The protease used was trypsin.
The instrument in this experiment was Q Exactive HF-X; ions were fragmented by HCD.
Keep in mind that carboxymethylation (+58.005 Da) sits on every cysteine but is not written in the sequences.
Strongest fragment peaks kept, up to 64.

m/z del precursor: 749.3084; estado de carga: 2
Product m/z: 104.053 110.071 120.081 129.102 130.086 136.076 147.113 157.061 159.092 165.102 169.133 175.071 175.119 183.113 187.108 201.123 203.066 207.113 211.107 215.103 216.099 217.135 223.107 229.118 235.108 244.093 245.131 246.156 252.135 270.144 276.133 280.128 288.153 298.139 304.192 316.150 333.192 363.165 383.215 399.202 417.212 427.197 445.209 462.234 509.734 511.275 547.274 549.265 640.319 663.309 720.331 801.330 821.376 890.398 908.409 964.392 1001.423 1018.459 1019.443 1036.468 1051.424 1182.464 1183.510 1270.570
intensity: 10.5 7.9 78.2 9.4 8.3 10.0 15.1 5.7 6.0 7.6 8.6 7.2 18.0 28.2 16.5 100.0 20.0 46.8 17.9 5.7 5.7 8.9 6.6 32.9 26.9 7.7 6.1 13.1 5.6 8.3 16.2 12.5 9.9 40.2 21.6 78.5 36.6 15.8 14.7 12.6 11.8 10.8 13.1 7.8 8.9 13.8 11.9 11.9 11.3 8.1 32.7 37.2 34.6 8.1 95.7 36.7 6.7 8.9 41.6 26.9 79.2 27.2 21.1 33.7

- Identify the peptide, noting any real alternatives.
  1. SDLMSYCEQHAR - 99%

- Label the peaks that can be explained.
  104.053 → imm(M)
110.071 → imm(H)
136.076 → imm(Y)
175.071 → a2
175.119 → y1
203.066 → b2
246.156 → y2
288.153 → a3
298.139 → b3-H2O
316.150 → b3
383.215 → y3
511.275 → y4
640.319 → y5
801.330 → y6
964.392 → y7
1051.424 → y8
1182.464 → y9

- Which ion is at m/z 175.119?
  Peak at m/z 175.119, assigned y1: the last residue (R), charge 1+.